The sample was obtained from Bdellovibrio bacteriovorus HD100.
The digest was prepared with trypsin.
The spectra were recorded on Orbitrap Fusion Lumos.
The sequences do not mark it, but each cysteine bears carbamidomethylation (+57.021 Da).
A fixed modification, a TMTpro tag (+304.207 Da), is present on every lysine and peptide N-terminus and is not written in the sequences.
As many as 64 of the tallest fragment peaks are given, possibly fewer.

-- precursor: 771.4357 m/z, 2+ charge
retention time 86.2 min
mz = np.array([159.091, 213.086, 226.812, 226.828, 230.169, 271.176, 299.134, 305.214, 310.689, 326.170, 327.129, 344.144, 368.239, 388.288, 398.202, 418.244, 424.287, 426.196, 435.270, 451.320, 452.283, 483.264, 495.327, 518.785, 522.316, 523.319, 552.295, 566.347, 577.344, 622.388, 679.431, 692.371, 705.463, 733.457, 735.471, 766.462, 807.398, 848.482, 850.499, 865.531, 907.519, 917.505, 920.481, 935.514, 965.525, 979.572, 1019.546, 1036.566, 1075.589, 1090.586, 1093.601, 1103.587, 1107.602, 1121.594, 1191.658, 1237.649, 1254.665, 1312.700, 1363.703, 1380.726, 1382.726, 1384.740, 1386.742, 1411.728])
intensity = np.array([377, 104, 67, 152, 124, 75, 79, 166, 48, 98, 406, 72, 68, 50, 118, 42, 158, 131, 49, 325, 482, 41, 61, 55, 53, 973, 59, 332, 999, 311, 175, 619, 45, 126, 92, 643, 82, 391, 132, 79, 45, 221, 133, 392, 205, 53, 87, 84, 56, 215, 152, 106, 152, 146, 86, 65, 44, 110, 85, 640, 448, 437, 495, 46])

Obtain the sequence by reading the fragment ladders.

Charge 2+ and m/z 771.4357 put the neutral mass of the precursor at 1540.857 Da.

y series read C-terminus first; origin at water plus a proton (19.018):
y? 435.270: +416.252 = a gap, left open
y? 577.344: +142.074 = possibly A + A
y? 692.371: +115.027 = D
y? 807.398: +115.027 = D
y? 920.481: +113.083 = L/I
y? 1019.546: +99.065 = V
y? 1090.586: +71.040 = A
Subtracting the last y ion from MH+: 451.28 = F with the terminal +304.21

For the b series, read from the N-terminus and start from a proton (1.007):
b1 452.283: +451.276 = F with the terminal +304.21
b2 523.319: +71.036 = A
b3 622.388: +99.069 = V
b4 735.471: +113.083 = L/I
b5 850.499: +115.028 = D
b6 965.525: +115.026 = D
b7 1036.566: +71.041 = A
b8 1107.602: +71.036 = A
b9 1254.665: +147.063 = F
Last b ion to whole peptide (MH+, less water): 269.19 = possibly L/I + R (order not shown)

Combined: FAVLDDAAF<269.19>. These steps give only the mass of each gap. Any L could be I.

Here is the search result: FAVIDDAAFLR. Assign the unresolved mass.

269.19: LR, 269.185 by calculation
Peptide mass: 1540.857 Da (calculated).

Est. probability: 99%
Peak assignments: 435.27 -> y3 | 577.34 -> y5 | 692.37 -> y6 | 807.40 -> y7 | 920.48 -> y8 | 1019.55 -> y9 | 1090.59 -> y10 | 452.28 -> b1 | 523.32 -> b2 | 622.39 -> b3 | 735.47 -> b4 | 850.50 -> b5 | 965.53 -> b6 | 1036.57 -> b7 | 1107.60 -> b8 | 1254.67 -> b9 | 271.18 -> y2-NH3 | 418.24 -> y3-NH3 | 424.29 -> a1 | 495.33 -> a2 | 344.14 -> internal IDD | 305.21 -> intact tag